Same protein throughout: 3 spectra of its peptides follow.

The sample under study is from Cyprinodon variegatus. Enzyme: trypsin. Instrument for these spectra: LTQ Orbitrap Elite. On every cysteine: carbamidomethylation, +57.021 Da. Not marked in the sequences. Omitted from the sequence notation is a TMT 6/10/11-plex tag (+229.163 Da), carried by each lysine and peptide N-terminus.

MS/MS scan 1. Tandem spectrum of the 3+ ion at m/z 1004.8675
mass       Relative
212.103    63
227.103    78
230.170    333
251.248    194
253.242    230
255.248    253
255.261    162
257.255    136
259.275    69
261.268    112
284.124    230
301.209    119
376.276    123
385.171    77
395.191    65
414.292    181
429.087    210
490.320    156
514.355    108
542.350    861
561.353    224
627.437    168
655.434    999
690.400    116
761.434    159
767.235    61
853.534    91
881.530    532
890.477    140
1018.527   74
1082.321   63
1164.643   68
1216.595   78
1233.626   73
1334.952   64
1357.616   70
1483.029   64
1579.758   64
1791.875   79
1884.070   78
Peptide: ALQIPEPADTQTATINTQEAEANK - 99%
Interpreted peaks: b4 at 655.43 | b3 at 542.35 | b6 at 881.53 | intact tag at 230.17 | int(PAD) at 284.12 | y3 at 561.35 | b2 at 414.29 | a4 at 627.44 | y5 at 761.43 | y2 at 490.32 | y6 at 890.48 | y1 at 376.28 | b1 at 301.21 | y4 at 690.40 | a3 at 514.36 | a6 at 853.53 | int(PE) at 227.10 | y9-NH3 at 1216.60 | int(PADT) at 385.17 | y7 at 1018.53 | y9 at 1233.63 | b9 at 1164.64 | int(PEPA) at 395.19

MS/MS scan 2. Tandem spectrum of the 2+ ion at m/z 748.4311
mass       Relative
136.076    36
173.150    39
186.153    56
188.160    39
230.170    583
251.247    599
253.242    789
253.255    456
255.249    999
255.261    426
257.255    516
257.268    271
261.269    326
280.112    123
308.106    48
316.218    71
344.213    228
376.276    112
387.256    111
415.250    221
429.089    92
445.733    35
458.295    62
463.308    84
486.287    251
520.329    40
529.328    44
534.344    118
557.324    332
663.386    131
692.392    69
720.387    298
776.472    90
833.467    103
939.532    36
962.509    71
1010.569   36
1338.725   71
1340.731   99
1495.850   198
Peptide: NAAAYIEASK - 99%
Interpreted peaks: intact tag at 230.17 | b4 at 557.32 | b5 at 720.39 | b3 at 486.29 | b1 at 344.21 | b2 at 415.25 | precursor at 1495.85 | y4 at 663.39 | y3 at 534.34 | y1 at 376.28 | a2 at 387.26 | b6 at 833.47 | y5 at 776.47 | y2 at 463.31 | b7 at 962.51 | a1 at 316.22 | a5 at 692.39 | a3 at 458.30 | a4 at 529.33 | Imm-Y at 136.08 | y7 at 1010.57 | y6 at 939.53

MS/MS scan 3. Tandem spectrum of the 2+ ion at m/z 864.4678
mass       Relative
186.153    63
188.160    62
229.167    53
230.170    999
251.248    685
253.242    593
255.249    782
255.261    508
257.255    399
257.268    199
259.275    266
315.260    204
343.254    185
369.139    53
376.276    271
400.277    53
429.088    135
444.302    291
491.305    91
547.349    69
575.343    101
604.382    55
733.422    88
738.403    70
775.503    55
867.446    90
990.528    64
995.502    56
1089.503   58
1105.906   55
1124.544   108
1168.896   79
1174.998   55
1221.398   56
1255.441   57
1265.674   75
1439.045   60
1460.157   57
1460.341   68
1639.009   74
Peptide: ITMYEQELDK - 99%
Interpreted peaks: intact tag at 230.17 | b2 at 444.30 | y1 at 376.28 | a1 at 315.26 | b1 at 343.25 | b7 at 1124.54 | b3 at 575.34 | y2 at 491.31 | b5 at 867.45 | y4 at 733.42 | b4 at 738.40 | a3 at 547.35 | y6 at 990.53 | b6 at 995.50 | y3 at 604.38

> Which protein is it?
ATP synthase subunit d, mitochondrial (A0A3Q2EHS2).

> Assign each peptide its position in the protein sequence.
ALQIPEPADTQTATINTQEAEANK (76-99), NAAAYIEASK (100-109), ITMYEQELDK (112-121).

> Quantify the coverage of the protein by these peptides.
The coverage comes to 44 of 161 residues, or 27%.